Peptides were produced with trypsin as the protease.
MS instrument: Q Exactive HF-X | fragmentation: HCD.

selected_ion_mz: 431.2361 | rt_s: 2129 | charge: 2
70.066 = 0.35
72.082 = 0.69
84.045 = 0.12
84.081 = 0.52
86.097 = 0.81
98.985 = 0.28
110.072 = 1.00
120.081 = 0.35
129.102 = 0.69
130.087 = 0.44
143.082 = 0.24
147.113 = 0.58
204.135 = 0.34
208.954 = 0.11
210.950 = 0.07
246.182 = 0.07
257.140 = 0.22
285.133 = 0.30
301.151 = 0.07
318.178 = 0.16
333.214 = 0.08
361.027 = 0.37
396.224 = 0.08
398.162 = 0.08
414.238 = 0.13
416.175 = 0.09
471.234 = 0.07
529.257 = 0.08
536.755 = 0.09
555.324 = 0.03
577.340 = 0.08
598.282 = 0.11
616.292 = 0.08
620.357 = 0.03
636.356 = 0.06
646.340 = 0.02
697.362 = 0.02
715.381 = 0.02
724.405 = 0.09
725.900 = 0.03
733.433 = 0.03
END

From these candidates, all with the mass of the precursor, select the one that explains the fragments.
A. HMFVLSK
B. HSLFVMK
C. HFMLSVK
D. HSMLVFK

Option: C; peptide: HFMLSVK. Matched b and y ions per candidate: 3 for A, 2 for B, 9 for C and 2 for D.

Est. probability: 0.99
Identified fragments: 72.082: Imm-V, 84.081: Imm-K-NH3, 86.097: Imm-L/I, 110.072: Imm-H, 120.081: Imm-F, 129.102: y1-H2O, 130.087: y1-NH3, 147.113: y1, 246.182: y2, 257.140: a2, 285.133: b2, 333.214: y3, 398.162: b3-H2O, 416.175: b3, 529.257: b4, 577.340: y5, 598.282: b5-H2O, 616.292: b5, 724.405: y6